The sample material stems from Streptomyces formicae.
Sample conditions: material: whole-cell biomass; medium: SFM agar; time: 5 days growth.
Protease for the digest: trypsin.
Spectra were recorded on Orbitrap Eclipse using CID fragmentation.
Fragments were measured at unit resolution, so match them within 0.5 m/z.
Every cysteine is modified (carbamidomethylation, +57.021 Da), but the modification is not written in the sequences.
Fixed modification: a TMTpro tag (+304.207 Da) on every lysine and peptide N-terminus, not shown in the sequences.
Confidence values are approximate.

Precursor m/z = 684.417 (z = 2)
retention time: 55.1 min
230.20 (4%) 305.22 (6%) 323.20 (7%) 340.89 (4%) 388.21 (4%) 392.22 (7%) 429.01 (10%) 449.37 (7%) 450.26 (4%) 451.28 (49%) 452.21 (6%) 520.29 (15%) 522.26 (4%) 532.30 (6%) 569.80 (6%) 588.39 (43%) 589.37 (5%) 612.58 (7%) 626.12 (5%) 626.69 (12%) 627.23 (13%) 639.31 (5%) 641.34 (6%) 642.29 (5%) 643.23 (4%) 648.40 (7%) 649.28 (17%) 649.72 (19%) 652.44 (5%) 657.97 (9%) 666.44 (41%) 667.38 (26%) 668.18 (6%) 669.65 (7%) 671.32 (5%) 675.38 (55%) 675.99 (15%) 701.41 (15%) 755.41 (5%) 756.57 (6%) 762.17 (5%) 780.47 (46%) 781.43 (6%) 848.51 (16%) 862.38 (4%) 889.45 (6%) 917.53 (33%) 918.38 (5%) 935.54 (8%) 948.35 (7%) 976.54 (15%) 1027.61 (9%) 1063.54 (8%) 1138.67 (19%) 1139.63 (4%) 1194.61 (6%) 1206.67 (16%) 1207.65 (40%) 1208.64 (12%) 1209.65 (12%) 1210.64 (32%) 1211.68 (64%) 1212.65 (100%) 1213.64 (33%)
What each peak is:
y1	451.28
y2	588.39
y3	701.41
y4	848.51
y6	976.54
b1	392.22
b2	449.37
b3	520.29
b4	667.38
b5	780.47
b6	917.53
b4-H2O	649.28
precursor-H2O++	675.38
y1 iso1	452.21
y2 iso1	589.37
b4 iso1	668.18
b5 iso1	781.43
b6 iso1	918.38
Candidates, best first:
1. SGAFLHK - 0.99
PTMs: only the fixed ones | Formula: C51[13C]14H104N12[15N]4O15 | Theoretical neutral mass: 1366.8218 Da | Explained intensity: 38% | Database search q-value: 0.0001 | Organism: Streptomyces formicae | Order taken from the database: none